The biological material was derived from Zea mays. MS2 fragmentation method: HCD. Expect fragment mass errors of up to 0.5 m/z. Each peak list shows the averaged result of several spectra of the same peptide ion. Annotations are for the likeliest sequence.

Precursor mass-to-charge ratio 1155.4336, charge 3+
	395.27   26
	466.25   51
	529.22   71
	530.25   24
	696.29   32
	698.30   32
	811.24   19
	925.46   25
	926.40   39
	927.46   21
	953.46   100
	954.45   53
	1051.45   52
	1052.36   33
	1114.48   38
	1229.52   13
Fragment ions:
395.27,y3
466.25,y4
529.22,y9++
696.29,y6
811.24,y7
926.40,y8
927.46,y8 isotope
1114.48,y10
1229.52,y11
Plausible peptides:
  S[Phospho]DRQPSEEPEEQVDLEGDDDGMDDDDAGYR [0.50]
  SDRQPS[Phospho]EEPEEQVDLEGDDDGMDDDDAGYR [0.35]
These differ only in where the modification sits.